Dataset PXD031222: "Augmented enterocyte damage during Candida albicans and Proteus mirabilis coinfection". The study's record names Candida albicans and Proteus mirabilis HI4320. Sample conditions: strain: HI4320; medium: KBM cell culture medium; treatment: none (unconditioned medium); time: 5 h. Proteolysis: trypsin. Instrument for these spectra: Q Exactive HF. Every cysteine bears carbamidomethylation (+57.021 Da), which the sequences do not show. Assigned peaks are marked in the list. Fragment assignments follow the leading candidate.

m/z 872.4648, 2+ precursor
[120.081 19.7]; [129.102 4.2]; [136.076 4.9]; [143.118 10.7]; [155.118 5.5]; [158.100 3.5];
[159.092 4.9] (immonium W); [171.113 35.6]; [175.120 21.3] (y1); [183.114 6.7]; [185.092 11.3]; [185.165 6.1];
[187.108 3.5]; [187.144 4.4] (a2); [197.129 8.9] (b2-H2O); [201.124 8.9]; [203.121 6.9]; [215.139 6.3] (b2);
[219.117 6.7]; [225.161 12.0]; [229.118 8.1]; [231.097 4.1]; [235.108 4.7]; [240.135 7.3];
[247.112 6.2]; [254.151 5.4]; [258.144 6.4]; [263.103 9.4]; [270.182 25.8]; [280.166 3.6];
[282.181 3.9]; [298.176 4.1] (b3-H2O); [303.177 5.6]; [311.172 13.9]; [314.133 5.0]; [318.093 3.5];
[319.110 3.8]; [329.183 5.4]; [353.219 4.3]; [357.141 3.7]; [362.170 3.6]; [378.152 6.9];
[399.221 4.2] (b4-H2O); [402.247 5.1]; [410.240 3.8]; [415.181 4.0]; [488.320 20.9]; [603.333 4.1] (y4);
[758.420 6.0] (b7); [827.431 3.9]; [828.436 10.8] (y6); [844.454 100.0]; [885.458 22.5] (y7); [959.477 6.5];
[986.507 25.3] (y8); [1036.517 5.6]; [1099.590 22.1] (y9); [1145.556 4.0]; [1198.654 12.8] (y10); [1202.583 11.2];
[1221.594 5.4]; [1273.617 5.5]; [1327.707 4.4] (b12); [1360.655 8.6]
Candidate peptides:
* LTTTEVLTGPQWLER (near certain)
Modifications: none; Intensity explained: 26%; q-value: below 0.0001; Protein's organism: Proteus mirabilis
Probably mixed in: VAVISAGWDPGSDSIIR (2+), giving b2 171.113, b3 270.182, y4 488.320, y8 844.454, y9 959.477, y10 1145.556, y11 1202.583, y12 1273.617, y13 1360.655